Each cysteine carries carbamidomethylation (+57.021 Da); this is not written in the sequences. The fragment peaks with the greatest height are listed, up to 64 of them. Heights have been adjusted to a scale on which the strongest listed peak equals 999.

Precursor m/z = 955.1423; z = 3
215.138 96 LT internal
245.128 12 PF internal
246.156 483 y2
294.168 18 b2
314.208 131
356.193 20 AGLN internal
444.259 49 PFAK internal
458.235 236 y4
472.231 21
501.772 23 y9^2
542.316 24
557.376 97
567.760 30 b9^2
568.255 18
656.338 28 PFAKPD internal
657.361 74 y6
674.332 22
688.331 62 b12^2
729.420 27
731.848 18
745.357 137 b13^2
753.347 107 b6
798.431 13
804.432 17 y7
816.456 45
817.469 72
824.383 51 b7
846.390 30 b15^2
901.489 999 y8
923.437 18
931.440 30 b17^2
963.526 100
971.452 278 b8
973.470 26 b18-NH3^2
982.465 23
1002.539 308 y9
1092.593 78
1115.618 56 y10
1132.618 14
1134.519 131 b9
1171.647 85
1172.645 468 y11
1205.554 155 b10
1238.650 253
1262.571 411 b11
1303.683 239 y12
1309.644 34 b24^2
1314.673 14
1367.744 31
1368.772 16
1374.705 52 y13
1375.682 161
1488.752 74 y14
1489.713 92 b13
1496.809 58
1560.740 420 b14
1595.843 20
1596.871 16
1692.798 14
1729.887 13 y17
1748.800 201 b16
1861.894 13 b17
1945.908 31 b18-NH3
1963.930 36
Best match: HRICADAFYAGLNAMGLTPFAKPDAR
Certainty: almost certain, 99%
PTMs: only the fixed ones
Chemical formula: C127H195N37O35S2
Calculated mass: 2862.4058 Da
Mass error: -0.2 ppm
Bonds covered: 18 of 25
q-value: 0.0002
Organism: Nitrososphaera viennensis

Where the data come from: Origin (species): Nitrososphaera viennensis EN76. Proteolysis: trypsin. Mass spectrometer: Q Exactive Plus. Fragment m/z values are singly charged equivalents where a charge could be assigned, and as recorded otherwise.